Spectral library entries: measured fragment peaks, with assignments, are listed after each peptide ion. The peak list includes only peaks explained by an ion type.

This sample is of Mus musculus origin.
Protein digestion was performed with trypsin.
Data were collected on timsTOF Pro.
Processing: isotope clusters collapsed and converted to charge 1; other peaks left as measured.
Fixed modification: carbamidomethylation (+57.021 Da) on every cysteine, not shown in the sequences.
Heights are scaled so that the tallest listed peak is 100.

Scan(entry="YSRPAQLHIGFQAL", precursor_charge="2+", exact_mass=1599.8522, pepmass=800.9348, mass=np.array([648.3712, 703.3508, 785.4351, 788.4426, 816.4347, 925.4985, 953.4956, 1123.5977, 1242.6688, 1270.6694, 1370.7338, 1398.7249, 1441.7729, 1469.7623, 1600.8574]), h=np.array([3, 1, 1, 1, 3, 1, 8, 3, 2, 7, 2, 13, 2, 12, 100]), assignment=["y(6)", "b(6)", "y(7)", "a(7)", "b(7)", "a(8)", "b(8)", "b(10)", "a(11)", "b(11)", "a(12)", "b(12)", "a(13)", "b(13)", "precursor"])
ID confidence: confident

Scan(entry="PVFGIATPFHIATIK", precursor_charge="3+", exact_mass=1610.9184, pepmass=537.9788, mass=np.array([344.1976, 401.2166, 432.2802, 545.3654, 566.3062, 585.3388, 682.4251, 708.4053, 829.4900, 926.5434, 1027.5927, 1080.6222, 1098.6248, 1397.7883]), h=np.array([13, 13, 13, 21, 13, 14, 32, 12, 17, 100, 29, 18, 26, 12]), assignment=["b(3)", "b(4)", "y(4)", "y(5)", "internal PFHIA", "b(6)", "y(6)", "y(13)^2", "y(7)", "y(8)", "y(9)", "y(10)-18", "y(10)", "y(13)-18"])
ID confidence: confident